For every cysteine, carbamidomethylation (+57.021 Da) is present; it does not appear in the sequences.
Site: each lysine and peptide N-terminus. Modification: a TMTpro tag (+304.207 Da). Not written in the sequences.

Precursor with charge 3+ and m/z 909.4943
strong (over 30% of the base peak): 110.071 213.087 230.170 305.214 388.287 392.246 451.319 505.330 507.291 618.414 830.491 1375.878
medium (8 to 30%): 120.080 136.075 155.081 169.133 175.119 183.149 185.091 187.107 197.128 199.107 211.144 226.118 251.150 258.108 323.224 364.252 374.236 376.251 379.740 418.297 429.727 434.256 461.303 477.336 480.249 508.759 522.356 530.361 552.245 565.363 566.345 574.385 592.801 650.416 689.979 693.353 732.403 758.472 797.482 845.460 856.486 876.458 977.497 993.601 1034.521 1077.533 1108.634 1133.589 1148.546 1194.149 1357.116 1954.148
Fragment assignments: y1 at 451.319 | y2 at 522.356 | y3 at 650.416 | y4 at 797.482 | y6 at 993.601 | y7 at 1108.634 | b1 at 376.251 | b2 at 507.291 | b4 at 732.403 | b6 at 876.458 | b7 at 977.497 | b8 at 1034.521 | b9 at 1133.589 | y2-NH3 at 505.330 | imm. F at 120.080 | intact tag at 305.214
Ranking:
#1 AMPQSGTGVSVEAVDPVFQAK (prob. 99%)
Modified residues: only the fixed ones; Chemical formula: C108[13C]14H198N26[15N]4O37S; Calculated mass: 2725.4606 Da; Error: +0.2 ppm; Backbone bonds with an ion: 13 of 20; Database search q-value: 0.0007; Protein match: 26S proteasome non-ATPase regulatory subunit 14 (Psmd14, O35593); Position in protein: 74-94; Protein's organism: Mus musculus; Precursor neutral mass: 2725.461 Da; Termini: one end was not made by the enzyme; Residues whose order the peaks leave open: P3-Q4, S5-G6, S10-V14, P16-V17

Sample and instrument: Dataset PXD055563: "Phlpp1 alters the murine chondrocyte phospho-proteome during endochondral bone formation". Sampled organism(s): Mus musculus. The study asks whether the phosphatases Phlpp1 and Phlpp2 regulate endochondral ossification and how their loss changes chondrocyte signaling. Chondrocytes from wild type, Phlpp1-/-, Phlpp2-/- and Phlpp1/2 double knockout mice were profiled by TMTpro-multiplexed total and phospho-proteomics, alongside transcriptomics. The sample: material: chondrocytes; extract: total protein (unenriched); fraction: 03. Protease for the digest: trypsin. Acquisition instrument: Orbitrap Fusion Lumos.